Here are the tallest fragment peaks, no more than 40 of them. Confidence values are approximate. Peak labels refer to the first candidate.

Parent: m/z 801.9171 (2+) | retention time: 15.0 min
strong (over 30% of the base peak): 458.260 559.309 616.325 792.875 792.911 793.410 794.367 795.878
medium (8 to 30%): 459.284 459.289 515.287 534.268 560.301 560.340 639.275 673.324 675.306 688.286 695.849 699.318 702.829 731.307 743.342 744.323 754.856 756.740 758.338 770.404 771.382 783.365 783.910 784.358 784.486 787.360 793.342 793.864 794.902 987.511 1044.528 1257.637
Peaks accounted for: y4+ 459.289; y5+ 560.340; y9+ 987.511; y10+ 1044.528; b4+ 458.260; b5+ 559.309; b6+ 616.325; b12+ 1257.637; prec-H2O++ 792.911; prec-NH3++ 793.410
Peptide call: KSELTGPSNETIAQK
ID confidence: probable
Alternative assignments: n/a
Mods: none | Formula: C67H115N19O26 | Share of listed intensity explained: 34% | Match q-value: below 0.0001 | Observed mass: 1601.820 Da

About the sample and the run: This sample is of Flavobacterium sp. F52 origin. Conditions of this sample: strain: DSM2064 (UW101); material: whole cells; medium: minimal A medium with xyloglucan. Proteins were proteolysed with trypsin. Measurements were performed with Orbitrap Fusion as the instrument.